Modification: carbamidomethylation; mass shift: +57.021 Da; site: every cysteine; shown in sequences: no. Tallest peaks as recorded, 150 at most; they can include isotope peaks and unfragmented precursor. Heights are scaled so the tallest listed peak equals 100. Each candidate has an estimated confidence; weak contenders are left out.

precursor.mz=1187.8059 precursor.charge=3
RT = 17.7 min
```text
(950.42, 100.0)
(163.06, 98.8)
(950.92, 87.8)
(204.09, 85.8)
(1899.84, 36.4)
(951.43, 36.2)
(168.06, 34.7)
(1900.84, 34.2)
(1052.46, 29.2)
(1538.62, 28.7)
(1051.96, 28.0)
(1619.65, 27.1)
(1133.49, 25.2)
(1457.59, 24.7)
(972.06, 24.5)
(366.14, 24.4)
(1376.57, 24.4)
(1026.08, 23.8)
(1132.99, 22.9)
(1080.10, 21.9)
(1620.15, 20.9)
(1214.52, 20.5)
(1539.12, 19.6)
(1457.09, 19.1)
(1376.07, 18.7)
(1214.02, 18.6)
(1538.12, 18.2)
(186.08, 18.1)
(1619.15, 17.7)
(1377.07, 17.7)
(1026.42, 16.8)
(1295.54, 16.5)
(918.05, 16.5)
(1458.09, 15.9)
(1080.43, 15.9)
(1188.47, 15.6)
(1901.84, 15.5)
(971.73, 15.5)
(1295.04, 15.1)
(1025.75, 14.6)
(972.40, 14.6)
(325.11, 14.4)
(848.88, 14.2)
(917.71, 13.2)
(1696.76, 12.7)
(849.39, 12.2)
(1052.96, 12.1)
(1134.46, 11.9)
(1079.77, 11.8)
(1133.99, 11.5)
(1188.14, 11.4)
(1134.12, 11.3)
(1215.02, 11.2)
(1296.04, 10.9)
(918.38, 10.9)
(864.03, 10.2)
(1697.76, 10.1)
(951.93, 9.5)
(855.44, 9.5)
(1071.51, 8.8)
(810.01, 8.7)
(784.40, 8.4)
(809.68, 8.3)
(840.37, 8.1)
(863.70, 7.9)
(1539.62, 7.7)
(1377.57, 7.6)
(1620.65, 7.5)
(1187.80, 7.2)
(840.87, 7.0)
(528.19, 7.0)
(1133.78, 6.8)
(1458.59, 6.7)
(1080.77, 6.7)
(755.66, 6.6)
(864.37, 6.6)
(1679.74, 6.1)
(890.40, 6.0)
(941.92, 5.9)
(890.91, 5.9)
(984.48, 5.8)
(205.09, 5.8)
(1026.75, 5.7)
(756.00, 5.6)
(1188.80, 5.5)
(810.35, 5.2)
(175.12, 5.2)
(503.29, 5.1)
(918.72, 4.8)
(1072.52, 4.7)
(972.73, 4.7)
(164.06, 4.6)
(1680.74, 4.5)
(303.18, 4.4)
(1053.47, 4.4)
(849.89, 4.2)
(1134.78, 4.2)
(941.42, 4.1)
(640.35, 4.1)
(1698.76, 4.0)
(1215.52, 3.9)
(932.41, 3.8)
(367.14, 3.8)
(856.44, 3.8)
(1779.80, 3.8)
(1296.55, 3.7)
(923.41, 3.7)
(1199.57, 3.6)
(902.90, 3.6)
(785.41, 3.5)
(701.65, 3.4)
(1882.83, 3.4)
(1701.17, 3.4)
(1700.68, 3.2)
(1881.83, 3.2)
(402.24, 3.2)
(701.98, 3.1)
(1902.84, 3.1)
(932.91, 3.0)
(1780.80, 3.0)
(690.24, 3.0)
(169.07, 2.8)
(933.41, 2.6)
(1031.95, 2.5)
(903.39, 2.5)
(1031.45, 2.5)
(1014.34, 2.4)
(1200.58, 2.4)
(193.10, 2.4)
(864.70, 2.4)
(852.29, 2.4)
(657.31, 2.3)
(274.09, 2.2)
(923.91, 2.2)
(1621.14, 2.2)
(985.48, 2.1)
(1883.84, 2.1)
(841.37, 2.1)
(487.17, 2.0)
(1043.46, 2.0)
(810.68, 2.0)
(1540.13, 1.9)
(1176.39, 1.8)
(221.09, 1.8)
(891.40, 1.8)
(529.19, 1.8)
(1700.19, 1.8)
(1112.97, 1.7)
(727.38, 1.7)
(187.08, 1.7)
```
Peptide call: GYYN(+1864.63)QSEGGSHTIQR
How sure: 90%
Close rivals: none
PTMs: an N-glycan of composition HexNAc2Hex9 on N4; Formula: C141H221N25O81; Error: +0.4 ppm; Intensity explained: 55%
Peak annotations:
175.12: y1
303.18: y2
855.44: y8
984.48: y9
1071.51: y10
1199.57: y11
657.31: y12++
221.09: b2
193.10: a2
168.06: HexNAc-2H2O oxonium
186.08: HexNAc-H2O oxonium
204.09: HexNAc oxonium
366.14: HexHexNAc oxonium
528.19: Hex2HexNAc oxonium
701.65: Y2+++
755.66: Y3+++
809.68: Y4+++
848.88: Y0++
863.70: Y5+++
950.42: Y1++
1051.96: Y2++
1132.99: Y3++
1214.02: Y4++
1295.04: Y5++
1696.76: Y0
1899.84: Y1
1187.80: prec+++
169.07: HexNAc-2H2O oxonium isotope
187.08: HexNAc-H2O oxonium isotope
205.09: HexNAc oxonium isotope
367.14: HexHexNAc oxonium isotope
529.19: Hex2HexNAc oxonium isotope
701.98: Y2+++ isotope
756.00: Y3+++ isotope
810.01: Y4+++ isotope
810.35: Y4+++ 2nd isotope
810.68: Y4+++ 3rd isotope
849.39: Y0++ isotope
849.89: Y0++ 2nd isotope
856.44: y8 isotope
864.03: Y5+++ isotope
864.37: Y5+++ 2nd isotope
864.70: Y5+++ 3rd isotope
950.92: Y1++ isotope
951.43: Y1++ 2nd isotope
951.93: Y1++ 3rd isotope
985.48: y9 isotope
1052.46: Y2++ isotope
1052.96: Y2++ 2nd isotope
1053.47: Y2++ 3rd isotope
1072.52: y10 isotope
1133.49: Y3++ isotope
1133.99: Y3++ 2nd isotope
1188.14: prec+++ isotope
1188.47: prec+++ 2nd isotope
1188.80: prec+++ 3rd isotope
1200.58: y11 isotope
1214.52: Y4++ isotope
1215.02: Y4++ 2nd isotope
1215.52: Y4++ 3rd isotope
1295.54: Y5++ isotope
1296.04: Y5++ 2nd isotope
1296.55: Y5++ 3rd isotope
1697.76: Y0 isotope
1698.76: Y0 2nd isotope
1900.84: Y1 isotope
1901.84: Y1 2nd isotope
1902.84: Y1 3rd isotope

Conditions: Proteins were cut into peptides with trypsin. The technique used to fragment the peptides was HCD.